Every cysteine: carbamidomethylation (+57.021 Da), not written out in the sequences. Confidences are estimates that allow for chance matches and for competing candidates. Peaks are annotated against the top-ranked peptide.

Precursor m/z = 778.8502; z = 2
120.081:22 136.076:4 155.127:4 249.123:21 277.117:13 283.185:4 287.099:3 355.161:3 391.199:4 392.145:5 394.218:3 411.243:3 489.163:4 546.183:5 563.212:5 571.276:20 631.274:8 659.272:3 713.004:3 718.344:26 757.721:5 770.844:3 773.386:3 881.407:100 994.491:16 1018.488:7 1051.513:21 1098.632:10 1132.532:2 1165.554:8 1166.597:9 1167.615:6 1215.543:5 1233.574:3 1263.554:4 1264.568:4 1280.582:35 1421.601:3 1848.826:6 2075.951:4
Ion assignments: y1 +K[Label:13C(6)15N(2)] (155.127), y2 +Q (283.185), y3 +Q (411.243), y4 +C (571.276), y5 +F (718.344), y6 +Y (881.407), y7 +I (994.491), y8 +G (1051.513), y9 +N (1165.554), y10 +D (1280.582), b2 +FE (277.117), b3 +D (392.145), b5 +NG (563.212), y3-NH3 (394.218), y10-NH3 (1263.554), b4-NH3 (489.163), b5-NH3 (546.183), b6-NH3 (659.272), a2 (249.123), int. DNG (287.099), imm. F (120.081), imm. Y (136.076), y10-NH3 isotope (1264.568)
Peptide candidates:
* FEDNGIYFCQQK[Label:13C(6)15N(2)] - 0.99
PTMs: a heavy SILAC label on K12 | Chemical formula: C63[13C]6H97N15[15N]2O22S | Monoisotopic mass: 1555.6857 Da | Precursor mass error: +0.1 ppm | Share of listed intensity explained: 80% | Backbone bonds with an ion: 10 of 11 | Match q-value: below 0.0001 | Protein match: B-cell antigen receptor complex-associated protein beta chain (CD79B, P40259) | Protein's organism: Homo sapiens | Precursor neutral mass: 1555.686 Da

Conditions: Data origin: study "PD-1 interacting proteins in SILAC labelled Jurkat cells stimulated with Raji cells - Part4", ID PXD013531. Organism: Homo sapiens. Jurkat-PD-1-OST cells mixed with SILAC heavy (Lys8/Arg10) Raji cells plus SEE, lysed in n-dodecyl-β-maltoside, Strep-Tactin affinity purification, trypsin digestion; Orbitrap Fusion Lumos HCD data-dependent acquisition. The sample: strain: Jurkat T cells with heavy-labelled Raji B cells; material: PD-1-OST affinity-purified complexes from cell lysate; extract: Strep-Tactin affinity purification. Protein cleavage by trypsin. Spectra from Orbitrap Fusion Lumos. These are deconvoluted peaks, so an ion of higher charge, the precursor included, can appear at its 1+ m/z.